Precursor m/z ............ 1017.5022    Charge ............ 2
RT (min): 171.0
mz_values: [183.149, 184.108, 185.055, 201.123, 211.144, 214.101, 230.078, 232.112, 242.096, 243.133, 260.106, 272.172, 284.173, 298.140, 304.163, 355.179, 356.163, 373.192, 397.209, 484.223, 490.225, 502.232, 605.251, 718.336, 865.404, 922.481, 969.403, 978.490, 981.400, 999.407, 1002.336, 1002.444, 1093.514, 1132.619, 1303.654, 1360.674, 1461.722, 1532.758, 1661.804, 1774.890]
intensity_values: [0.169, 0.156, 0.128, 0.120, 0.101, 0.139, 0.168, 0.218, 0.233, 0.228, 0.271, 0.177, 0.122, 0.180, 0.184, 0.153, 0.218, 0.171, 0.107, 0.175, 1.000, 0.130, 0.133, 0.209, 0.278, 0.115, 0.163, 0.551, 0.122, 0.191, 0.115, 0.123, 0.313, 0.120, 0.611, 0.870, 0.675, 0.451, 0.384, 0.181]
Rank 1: QMLEATGPIDLFLDGEER
Est. probability: 90%
Theoretical neutral mass: 2032.9776 Da
Error: +6.0 ppm
Backbone bonds with an ion: 13 of 17
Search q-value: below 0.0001
From protein: 3-deoxy-D-manno-octulosonate 8-phosphate phosphatase (CT0087, Q8KG81)
Position in protein: 86-103
Precursor neutral mass: 2032.990 Da
Order taken from the database: Q1-M2, P8-I9, G15-E16, E17-R18
Ion assignments: 304.163: y2 +ER; 490.225: y4 +GE; 605.251: y5 +D; 718.336: y6 +L; 865.404: y7 +F; 978.490: y8 +L; 1093.514: y9 +D; 1303.654: y11 +PI; 1360.674: y12 +G; 1461.722: y13 +T; 1532.758: y14 +A; 1661.804: y15 +E; 1774.890: y16 +L; 260.106: b2 +QM; 373.192: b3 +L; 502.232: b4 +E; 242.096: b2-H2O; 355.179: b3-H2O; 356.163: b3-NH3; 484.223: b4-H2O; 232.112: a2; 183.149: int PI-CO; 211.144: int PI; 243.133: int LE

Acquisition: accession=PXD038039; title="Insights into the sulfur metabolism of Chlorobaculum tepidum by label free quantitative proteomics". The sample material stems from Chlorobaculum tepidum TLS. For digestion, trypsin was used. The technique used to fragment the peptides was HCD.